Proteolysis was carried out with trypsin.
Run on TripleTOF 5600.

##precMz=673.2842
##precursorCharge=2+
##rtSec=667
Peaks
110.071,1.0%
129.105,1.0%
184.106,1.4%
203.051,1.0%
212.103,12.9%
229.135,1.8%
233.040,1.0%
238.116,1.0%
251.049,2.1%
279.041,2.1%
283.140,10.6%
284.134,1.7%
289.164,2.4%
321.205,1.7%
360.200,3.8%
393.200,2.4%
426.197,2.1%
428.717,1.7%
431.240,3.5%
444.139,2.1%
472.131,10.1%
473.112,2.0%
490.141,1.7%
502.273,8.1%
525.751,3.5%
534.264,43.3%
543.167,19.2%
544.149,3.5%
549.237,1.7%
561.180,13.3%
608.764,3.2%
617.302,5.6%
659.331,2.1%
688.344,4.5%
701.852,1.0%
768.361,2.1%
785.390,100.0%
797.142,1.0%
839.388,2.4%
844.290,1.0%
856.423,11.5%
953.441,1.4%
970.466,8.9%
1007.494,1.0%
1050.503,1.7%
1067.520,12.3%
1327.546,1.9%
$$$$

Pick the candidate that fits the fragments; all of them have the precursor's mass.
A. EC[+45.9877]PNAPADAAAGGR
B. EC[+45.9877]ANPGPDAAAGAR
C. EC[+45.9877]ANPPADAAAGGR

Answer: A
b and y ions matched in the spectrum: 18 for A, 7 for B and 14 for C.

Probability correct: 99%
Fragment annotation:
184.106  internal PN-28
212.103  internal PN
251.049  a2
279.041  b2
283.140  internal PNA
289.164  y3
360.200  y4
393.200  y9^2
426.197  internal PADAA
428.717  y10^2
431.240  y5
472.131  b4-18
473.112  b4-17
490.141  b4
502.273  y6
525.751  y12-17^2
534.264  y12^2
543.167  b5-18
544.149  b5-17
561.180  b5
608.764  y13^2
617.302  y7
688.344  y8
768.361  y9-17
785.390  y9
839.388  y10-17
844.290  b8
856.423  y10
953.441  y11-17
970.466  y11
1050.503  y12-17
1067.520  y12